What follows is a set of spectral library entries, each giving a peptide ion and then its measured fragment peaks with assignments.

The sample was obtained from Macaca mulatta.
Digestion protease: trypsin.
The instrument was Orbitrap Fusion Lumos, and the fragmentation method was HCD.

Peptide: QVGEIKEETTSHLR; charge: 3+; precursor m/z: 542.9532
<peaks>
155.118 5
159.077 4 [int(GE-CO)]
175.119 20 [y1]
178.214 14
182.128 22
183.112 54
187.071 31 [int(GE)]
195.113 4
200.139 49 [a2]
210.124 13 [b2-H2O]
211.108 9 [b2-NH3]
213.135 6 [y3 2+]
228.134 9 [b2]
240.135 5
242.186 10 [int(IK)]
256.651 9 [y4 2+]
288.203 14 [y2]
300.155 6 [int(GEI)]
307.174 6 [y5 2+]
357.700 7 [y6 2+]
374.702 8
383.707 6 [b7-H2O 2+]
396.188 20 [b4-H2O]
397.174 13 [b4-NH3]
406.686 6
413.214 5 [y7-H2O 2+]
425.262 22 [y3]
467.242 10 [y12 3+]
477.734 7 [y8-H2O 2+]
486.741 6 [y8 2+]
505.740 6
509.273 17 [b5-H2O]
510.268 8
512.294 43 [y4]
517.272 6
520.748 9
525.271 10
530.947 11
531.277 25
536.950 84 [parent-H2O 3+]
537.282 100 [parent-NH3 3+]
550.789 32 [y9 2+]
557.290 6
607.332 23 [y10 2+]
613.342 43 [y5]
637.365 8 [b6-H2O]
639.354 5
645.333 16
686.336 7
691.354 7 [y12-H2O 2+]
700.364 54 [y12 2+]
714.390 44 [y6]
743.423 8
749.895 9 [y13 2+]
750.398 10 [y13 2+ iso1]
767.393 9 [b7-NH3]
773.391 6
825.412 5
843.431 35 [y7]
886.413 9
896.441 11 [b8-NH3]
954.464 9 [y8-H2O]
972.474 53 [y8]
1100.566 15 [y9]
</peaks>
Match confidence: firm, 99%